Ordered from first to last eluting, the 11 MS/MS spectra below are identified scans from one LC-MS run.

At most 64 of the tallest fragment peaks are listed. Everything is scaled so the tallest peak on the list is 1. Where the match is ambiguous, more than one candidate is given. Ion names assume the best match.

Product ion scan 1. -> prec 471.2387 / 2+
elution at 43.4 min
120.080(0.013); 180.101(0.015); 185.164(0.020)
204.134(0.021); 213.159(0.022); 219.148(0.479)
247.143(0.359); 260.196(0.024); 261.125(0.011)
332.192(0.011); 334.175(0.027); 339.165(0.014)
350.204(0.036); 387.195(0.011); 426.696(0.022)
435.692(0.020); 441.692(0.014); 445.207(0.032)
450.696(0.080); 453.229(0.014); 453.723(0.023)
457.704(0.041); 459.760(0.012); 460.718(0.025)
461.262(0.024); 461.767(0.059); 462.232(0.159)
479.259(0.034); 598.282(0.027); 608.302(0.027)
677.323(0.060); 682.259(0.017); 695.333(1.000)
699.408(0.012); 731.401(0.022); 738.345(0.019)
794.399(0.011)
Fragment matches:
ion	m/z
y6	695.333
a2	219.148
b2	247.143
prec-H2O++	462.232
y6-H2O	677.323
y4	479.259
b4-H2O	445.207
b3	334.175
y5	608.302
y2	204.134
b6	738.345
y6-H2O++	339.165
imm. F	120.080
y3	332.192
y7	794.399
Leading candidate: FVSEFQGK (0.99)
Formula: C44H64N10O13; Calculated monoisotopic mass: 940.4654 Da; Intensity explained: 80%; Bond coverage: 6 of 7

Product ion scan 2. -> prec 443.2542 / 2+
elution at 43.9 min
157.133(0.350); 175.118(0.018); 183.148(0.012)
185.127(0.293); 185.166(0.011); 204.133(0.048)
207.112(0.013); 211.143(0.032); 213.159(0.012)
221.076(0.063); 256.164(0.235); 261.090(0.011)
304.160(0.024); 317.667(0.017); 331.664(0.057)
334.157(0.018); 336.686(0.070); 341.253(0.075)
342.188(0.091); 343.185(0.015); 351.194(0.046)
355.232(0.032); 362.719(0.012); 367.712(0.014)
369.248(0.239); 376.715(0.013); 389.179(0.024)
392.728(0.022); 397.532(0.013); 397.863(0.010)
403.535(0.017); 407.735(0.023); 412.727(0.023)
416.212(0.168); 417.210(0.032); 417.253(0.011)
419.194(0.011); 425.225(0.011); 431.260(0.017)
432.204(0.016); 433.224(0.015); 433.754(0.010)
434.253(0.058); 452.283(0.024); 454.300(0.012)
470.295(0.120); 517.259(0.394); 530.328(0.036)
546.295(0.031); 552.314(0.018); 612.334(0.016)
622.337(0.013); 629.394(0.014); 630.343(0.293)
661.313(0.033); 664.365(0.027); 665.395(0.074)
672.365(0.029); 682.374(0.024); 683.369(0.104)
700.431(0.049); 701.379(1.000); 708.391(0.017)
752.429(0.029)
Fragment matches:
ion	m/z
y7	701.379
y5	517.259
a2	157.133
y6	630.343
b2	185.127
b4	369.248
b3	256.164
y4	416.212
b5	470.295
y7-H2O	683.369
y7-H2O++	342.188
a4	341.253
prec-H2O++	434.253
y2	204.133
y7++	351.194
b7-H2O	664.365
b7	682.374
b5-H2O	452.283
y8++	407.735
y6-H2O	612.334
Leading candidate: ALALTPDGK (0.99)
Formula: C39H68N10O13; Calculated monoisotopic mass: 884.4967 Da; Intensity explained: 78%; Bond coverage: 6 of 8

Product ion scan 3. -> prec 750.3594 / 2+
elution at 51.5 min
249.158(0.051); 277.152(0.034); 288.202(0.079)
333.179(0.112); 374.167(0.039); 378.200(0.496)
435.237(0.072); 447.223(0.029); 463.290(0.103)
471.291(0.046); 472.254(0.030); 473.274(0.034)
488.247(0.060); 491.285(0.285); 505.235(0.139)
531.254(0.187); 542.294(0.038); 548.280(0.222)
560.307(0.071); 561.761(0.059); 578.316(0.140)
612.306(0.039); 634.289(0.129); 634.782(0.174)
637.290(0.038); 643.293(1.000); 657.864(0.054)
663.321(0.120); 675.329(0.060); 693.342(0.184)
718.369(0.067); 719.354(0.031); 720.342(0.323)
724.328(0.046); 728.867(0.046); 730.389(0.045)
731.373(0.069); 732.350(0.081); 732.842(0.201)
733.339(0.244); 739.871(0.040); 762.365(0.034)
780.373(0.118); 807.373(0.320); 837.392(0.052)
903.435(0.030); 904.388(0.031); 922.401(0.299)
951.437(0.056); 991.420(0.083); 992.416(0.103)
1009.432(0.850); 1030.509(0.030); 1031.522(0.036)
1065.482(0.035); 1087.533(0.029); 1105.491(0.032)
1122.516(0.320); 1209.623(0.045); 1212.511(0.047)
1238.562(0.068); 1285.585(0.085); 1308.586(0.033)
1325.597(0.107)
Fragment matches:
ion	m/z
y11++	643.293
y9	1009.432
b3	378.200
y6	720.342
y7	807.373
y10	1122.516
y8	922.401
b4	491.285
b6	693.342
y11-NH3++	634.782
b5	578.316
y11-H2O++	634.289
y5	663.321
b7	780.373
b12	1325.597
y9-H2O iso1	992.416
a4	463.290
y11	1285.585
y9-H2O	991.420
y2	288.202
y3	435.237
b5-H2O	560.307
b6-H2O	675.329
y10++	561.761
b9	951.437
b8	837.392
LY-CO internal	249.158
b11	1212.511
b10	1065.482
b7-H2O	762.365
b4-H2O	473.274
LY internal	277.152
y10-NH3	1105.491
y8-H2O	904.388
Leading candidate: TLYISDSGNNM[Oxidation]IR (0.99)
Formula: C62H102N18O23S; Calculated monoisotopic mass: 1498.7086 Da; Intensity explained: 73%; Bond coverage: 11 of 12

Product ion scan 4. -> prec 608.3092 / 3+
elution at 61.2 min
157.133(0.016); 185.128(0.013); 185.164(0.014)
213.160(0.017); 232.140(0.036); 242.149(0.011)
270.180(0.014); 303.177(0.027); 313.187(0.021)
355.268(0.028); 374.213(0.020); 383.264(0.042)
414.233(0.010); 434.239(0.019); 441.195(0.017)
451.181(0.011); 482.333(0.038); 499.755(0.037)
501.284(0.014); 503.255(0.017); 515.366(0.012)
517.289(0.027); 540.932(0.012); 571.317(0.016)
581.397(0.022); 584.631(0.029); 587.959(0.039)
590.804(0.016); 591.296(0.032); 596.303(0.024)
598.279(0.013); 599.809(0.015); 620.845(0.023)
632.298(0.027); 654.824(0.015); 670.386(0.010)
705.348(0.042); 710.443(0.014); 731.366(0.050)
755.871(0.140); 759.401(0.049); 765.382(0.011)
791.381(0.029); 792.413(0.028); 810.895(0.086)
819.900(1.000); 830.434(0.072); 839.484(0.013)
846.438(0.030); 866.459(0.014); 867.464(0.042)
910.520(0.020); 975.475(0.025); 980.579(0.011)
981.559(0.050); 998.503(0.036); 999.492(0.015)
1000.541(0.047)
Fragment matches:
ion	m/z
y14++	819.900
y12++	755.871
y14-H2O++	810.895
y11++	705.348
y15+++	584.631
b11++	596.303
b4	313.187
a2	157.133
y10++	654.824
y9++	598.279
b2	185.128
b14-H2O++	765.382
b3	242.149
b5	414.233
Leading candidate: AIGATTLDEYRENIEK (0.90)
Formula: C78H127N21O29; Calculated monoisotopic mass: 1821.9109 Da; Intensity explained: 55%; Bond coverage: 8 of 15

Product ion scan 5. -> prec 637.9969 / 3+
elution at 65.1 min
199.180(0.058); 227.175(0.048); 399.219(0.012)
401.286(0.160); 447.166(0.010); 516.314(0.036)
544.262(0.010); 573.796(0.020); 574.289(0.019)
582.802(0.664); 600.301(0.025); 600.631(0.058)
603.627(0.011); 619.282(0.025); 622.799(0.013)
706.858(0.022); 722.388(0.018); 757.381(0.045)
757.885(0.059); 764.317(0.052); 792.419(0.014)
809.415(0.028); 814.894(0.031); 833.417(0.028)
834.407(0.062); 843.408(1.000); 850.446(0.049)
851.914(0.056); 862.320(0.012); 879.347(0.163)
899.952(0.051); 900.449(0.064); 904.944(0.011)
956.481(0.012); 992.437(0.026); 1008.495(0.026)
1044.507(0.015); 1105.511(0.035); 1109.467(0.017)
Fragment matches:
ion	m/z
y16++	843.408
y17++ iso1	900.449
y16-H2O++	834.407
y14++ iso1	757.885
a2	199.180
y17++	899.952
y8	850.446
b2	227.175
y14++	757.381
y15++	814.894
y17+++	600.301
y13++	706.858
b10-H2O	1044.507
b4	399.219
Leading candidate: LLGDTEGYRGDYIAGIAK (0.90)
Formula: C85H134N22O28; Calculated monoisotopic mass: 1910.9738 Da; Intensity explained: 50%; Bond coverage: 6 of 17

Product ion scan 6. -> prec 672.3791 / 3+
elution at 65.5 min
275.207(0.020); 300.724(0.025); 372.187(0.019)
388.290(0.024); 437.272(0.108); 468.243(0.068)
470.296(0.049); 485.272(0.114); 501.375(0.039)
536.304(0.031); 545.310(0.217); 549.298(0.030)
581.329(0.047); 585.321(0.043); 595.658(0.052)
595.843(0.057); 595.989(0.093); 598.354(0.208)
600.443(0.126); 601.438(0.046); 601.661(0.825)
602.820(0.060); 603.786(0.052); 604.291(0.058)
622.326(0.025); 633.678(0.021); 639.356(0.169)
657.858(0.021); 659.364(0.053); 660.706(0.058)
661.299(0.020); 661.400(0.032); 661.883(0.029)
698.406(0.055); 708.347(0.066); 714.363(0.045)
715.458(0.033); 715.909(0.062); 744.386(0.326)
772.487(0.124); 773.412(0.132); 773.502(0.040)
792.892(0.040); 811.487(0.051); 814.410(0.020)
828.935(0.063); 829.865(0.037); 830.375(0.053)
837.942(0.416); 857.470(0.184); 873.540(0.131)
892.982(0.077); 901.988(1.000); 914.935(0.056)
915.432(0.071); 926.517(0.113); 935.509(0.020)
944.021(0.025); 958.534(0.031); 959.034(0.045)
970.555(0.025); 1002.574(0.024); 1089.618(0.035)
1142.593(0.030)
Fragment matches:
ion	m/z
y16++	901.988
y16+++	601.661
y15++	837.942
y10++	545.310
y17+++	639.356
y14++	773.412
y8	873.540
y5	600.443
y7	772.487
b8	926.517
y8++	437.272
y16-H2O++	892.982
b13++	708.347
y15-H2O++	828.935
y13++	715.909
y11++	602.820
b6	698.406
y12++	659.364
b7	811.487
b4	470.296
y17++ iso1	959.034
b5	585.321
y4	501.375
y10	1089.618
y6	715.458
y17++	958.534
y10-H2O++	536.304
b10	1142.593
b11++	622.326
y5++	300.724
y3	388.290
y9	1002.574
y2	275.207
Leading candidate: VIKEDILDSETGDVLLKK (0.99)
Formula: C89H155N21O31; Calculated monoisotopic mass: 2014.1198 Da; Intensity explained: 69%; Bond coverage: 16 of 17

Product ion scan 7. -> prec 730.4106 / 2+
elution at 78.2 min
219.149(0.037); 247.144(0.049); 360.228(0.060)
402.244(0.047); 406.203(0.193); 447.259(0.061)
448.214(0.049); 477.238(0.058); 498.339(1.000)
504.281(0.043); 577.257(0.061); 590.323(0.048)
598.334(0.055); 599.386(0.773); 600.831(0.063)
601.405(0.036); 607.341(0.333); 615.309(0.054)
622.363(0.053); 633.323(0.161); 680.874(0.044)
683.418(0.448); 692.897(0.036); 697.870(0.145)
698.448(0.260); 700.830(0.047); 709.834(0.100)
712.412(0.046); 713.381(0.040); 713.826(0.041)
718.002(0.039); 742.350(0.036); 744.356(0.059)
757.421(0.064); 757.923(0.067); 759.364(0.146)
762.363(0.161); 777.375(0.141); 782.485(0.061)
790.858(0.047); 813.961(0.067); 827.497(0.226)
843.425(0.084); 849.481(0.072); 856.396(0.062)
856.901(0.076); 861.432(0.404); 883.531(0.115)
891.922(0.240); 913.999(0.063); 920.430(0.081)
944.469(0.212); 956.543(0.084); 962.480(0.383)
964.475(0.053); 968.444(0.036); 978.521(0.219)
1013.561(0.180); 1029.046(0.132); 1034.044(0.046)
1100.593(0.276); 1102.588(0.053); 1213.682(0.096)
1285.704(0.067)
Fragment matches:
ion	m/z
y4	498.339
y5	599.386
b8	861.432
b9	962.480
y11++	607.341
y10	1100.593
y6	698.448
y7	827.497
b9-H2O	944.469
y9	1013.561
b6	633.323
b7	762.363
y11	1213.682
y8	956.543
b8-H2O	843.425
b12	1285.704
b4	447.259
b3	360.228
b7-H2O	744.356
y11-H2O++	598.334
b6-H2O	615.309
b2	247.144
y12++	680.874
b5	504.281
a2	219.149
Leading candidate: VFLSGEEVTPLLR (0.99)
Formula: C67H110N16O20; Calculated monoisotopic mass: 1458.8082 Da; Intensity explained: 60%; Bond coverage: 10 of 12

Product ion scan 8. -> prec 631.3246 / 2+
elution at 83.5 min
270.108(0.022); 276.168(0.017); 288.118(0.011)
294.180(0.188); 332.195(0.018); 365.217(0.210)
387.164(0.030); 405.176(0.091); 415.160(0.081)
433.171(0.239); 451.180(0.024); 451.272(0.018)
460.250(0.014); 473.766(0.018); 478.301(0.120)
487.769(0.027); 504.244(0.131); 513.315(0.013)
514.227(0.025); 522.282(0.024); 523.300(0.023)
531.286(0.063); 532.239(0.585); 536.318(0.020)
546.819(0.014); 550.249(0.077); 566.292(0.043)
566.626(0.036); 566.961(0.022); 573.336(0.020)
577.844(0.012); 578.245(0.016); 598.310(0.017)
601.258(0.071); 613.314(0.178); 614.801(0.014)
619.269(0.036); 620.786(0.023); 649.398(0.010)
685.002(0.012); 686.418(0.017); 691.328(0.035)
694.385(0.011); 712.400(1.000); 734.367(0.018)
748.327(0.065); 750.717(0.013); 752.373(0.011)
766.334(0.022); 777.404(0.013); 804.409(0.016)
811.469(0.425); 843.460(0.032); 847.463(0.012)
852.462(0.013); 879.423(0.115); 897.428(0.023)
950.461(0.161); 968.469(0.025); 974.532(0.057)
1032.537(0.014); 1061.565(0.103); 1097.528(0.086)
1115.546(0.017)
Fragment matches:
ion	m/z
y6	712.400
b5-H2O	532.239
y7	811.469
b4-H2O	433.171
y3	365.217
y2	294.180
b9-H2O	950.461
y4	478.301
b8-H2O	879.423
y9	1061.565
b10-H2O	1097.528
b5	550.249
y9++	531.286
y8	974.532
b6-H2O	619.269
y8++	487.769
b9	968.469
y9-H2O++	522.282
b4	451.180
b8	897.428
b3-H2O	270.108
b7-H2O	766.334
FLA internal	332.195
y2-H2O	276.168
b10	1115.546
b3	288.118
y6-H2O	694.385
Leading candidate: EASYVSFLAFK (0.99)
Formula: C61H88N12O17; Calculated monoisotopic mass: 1260.6390 Da; Intensity explained: 75%; Bond coverage: 8 of 10

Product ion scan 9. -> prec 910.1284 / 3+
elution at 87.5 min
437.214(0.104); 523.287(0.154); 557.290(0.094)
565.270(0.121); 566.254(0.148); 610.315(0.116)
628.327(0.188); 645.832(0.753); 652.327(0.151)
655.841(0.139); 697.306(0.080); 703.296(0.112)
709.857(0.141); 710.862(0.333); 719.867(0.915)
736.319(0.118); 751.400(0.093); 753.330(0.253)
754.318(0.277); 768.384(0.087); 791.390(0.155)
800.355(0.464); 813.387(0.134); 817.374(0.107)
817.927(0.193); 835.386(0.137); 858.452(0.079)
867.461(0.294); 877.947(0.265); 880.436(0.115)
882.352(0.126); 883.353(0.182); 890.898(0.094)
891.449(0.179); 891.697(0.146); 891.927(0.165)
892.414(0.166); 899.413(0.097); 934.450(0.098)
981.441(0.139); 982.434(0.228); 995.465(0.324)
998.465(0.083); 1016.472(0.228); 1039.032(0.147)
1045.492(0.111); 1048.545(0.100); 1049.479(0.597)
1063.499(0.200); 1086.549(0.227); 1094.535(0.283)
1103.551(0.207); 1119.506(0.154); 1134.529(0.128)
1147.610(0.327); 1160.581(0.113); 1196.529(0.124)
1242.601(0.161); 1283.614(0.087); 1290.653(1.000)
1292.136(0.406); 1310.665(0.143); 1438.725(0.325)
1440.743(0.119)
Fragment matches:
ion	m/z
y11	1290.653
b14++	719.867
y11++	645.832
b14-H2O++	710.862
b12	1147.610
b14	1438.725
y8	995.465
b17++	867.461
y9	1094.535
y19++	1086.549
b21++	1103.551
b16++	817.927
y13++	791.390
y4	523.287
y5	652.327
b20++	1039.032
b13	1310.665
y12++	709.857
b13++	655.841
y7	880.436
b22++	1160.581
b11	1048.545
b6	557.290
y6	751.400
b15++	768.384
b17-H2O++	858.452
Leading candidate: ADIGSLPGHTVVYQPVVDEVENYVK (0.99)
Formula: C123H190N30O40; Calculated monoisotopic mass: 2727.3756 Da; Intensity explained: 51%; Bond coverage: 13 of 24

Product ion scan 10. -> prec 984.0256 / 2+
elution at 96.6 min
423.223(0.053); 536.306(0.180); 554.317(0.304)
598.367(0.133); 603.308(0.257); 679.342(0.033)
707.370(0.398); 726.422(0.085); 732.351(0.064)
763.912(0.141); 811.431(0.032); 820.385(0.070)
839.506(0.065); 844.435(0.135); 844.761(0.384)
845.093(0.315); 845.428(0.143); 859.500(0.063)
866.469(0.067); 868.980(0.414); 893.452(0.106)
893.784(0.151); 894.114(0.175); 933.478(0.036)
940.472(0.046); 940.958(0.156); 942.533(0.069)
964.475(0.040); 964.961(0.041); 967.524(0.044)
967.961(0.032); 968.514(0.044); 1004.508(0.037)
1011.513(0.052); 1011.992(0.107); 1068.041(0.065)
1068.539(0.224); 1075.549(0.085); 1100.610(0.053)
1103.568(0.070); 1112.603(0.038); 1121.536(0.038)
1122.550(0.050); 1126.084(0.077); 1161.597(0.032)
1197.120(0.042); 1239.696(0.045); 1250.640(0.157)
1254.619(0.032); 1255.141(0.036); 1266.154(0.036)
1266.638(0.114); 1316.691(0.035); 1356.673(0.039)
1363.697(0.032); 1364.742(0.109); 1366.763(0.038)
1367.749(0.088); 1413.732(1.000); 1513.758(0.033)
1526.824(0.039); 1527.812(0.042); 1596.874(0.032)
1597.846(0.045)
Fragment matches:
ion	m/z
y13	1413.732
y16++	868.980
y13++	707.370
b5	554.317
y5	603.308
b5-H2O	536.306
y7	845.428
y14++	763.912
b13	1364.742
y6	732.351
b4-H2O	423.223
y14	1526.824
y12	1316.691
Leading candidate: ETPLLPGPFGILEPETTR (0.90)
Formula: C90H143N21O28; Calculated monoisotopic mass: 1966.0411 Da; Intensity explained: 44%; Bond coverage: 7 of 17

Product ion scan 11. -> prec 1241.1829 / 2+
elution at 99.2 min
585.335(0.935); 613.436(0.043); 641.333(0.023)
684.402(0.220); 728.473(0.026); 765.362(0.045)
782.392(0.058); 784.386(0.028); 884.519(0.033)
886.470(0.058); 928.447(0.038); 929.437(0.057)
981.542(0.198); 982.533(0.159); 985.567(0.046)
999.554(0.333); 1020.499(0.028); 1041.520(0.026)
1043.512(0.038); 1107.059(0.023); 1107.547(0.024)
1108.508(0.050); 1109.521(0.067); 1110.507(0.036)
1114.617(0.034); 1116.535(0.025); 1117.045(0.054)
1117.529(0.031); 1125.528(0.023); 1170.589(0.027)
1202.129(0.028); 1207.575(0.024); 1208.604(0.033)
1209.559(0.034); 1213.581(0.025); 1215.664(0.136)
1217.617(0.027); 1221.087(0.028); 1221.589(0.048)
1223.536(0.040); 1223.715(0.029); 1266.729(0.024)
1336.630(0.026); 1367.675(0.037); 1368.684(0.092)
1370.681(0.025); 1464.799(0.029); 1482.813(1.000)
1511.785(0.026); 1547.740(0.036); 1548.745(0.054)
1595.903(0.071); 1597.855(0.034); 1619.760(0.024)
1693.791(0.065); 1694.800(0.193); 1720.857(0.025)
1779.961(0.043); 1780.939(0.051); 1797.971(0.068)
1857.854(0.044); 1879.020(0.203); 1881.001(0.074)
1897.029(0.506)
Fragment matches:
ion	m/z
y14	1482.813
y5	585.335
b18	1897.029
b9	999.554
y6	684.402
b18-H2O	1879.020
b9-H2O	981.542
b9-NH3	982.533
y11	1215.664
y15	1595.903
b17	1797.971
b8	886.470
b17-NH3	1780.939
y9	985.567
b17-H2O	1779.961
y10	1114.617
b15	1597.855
y8	884.519
y14-H2O	1464.799
b12	1266.729
Leading candidate: VVVLEMNTLPGLTETSLVPEIAR (0.90)
Formula: C110H189N27O35S; Calculated monoisotopic mass: 2480.3560 Da; Intensity explained: 70%; Bond coverage: 8 of 22

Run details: Proteolytic enzyme: trypsin. How were the spectra acquired? On LTQ Orbitrap Velos, using CID.